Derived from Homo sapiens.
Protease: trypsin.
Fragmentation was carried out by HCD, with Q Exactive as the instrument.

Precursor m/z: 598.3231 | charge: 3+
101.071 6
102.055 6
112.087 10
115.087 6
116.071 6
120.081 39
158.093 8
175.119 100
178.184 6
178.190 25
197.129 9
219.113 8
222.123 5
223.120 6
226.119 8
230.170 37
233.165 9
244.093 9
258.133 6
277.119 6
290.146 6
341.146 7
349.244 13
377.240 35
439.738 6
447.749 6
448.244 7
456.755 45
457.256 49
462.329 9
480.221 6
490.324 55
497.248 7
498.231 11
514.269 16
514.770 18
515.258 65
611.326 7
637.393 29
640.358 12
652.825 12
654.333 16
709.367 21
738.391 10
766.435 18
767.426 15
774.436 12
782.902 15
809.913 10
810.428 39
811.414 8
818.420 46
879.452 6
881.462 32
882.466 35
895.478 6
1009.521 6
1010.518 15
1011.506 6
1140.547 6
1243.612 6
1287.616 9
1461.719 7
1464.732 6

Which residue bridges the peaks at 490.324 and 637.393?
The two peaks differ by 147.069; this matches phenylalanine (F), residue mass 147.068.

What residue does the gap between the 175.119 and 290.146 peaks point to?
Subtraction gives 115.027, which matches the residue mass of aspartate (D) (115.027).

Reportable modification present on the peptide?
Yes. On the peptide: a TMT 6/10/11-plex tag on the N-terminus.

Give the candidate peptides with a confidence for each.
[TMT6plex]-FIFEDQIRPQDR
Match confidence: very strong

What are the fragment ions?
175.12: y1 | 290.15: y2 | 515.26: y4 | 258.13: y4(2+) | 456.76: y7(2+) | 514.27: y8(2+) | 377.24: b1 | 490.32: b2 | 637.39: b3 | 766.44: b4 | 881.46: b5 | 1009.52: b6 | 158.09: y1-NH3 | 497.25: y4-H2O | 498.23: y4-NH3 | 654.33: y5-NH3 | 895.48: y7-NH3 | 447.75: y7-H2O(2+) | 448.24: y7-NH3(2+) | 349.24: a1 | 462.33: a2 | 226.12: int. PQ | 244.09: int. DQ | 277.12: int. FE | 341.15: int. PQD | 101.07: imm(Q) | 102.06: imm(E) | 112.09: imm(R-NH3) | 120.08: imm(F) | 230.17: cleaved tag | 457.26: y7(2+)+i | 514.77: y8(2+)+i | 882.47: b5+i

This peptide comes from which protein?
Band 3 anion transport protein (SLC4A1, P02730), residues 139 to 150.

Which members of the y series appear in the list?
y1, y2, y4, y7 and y8.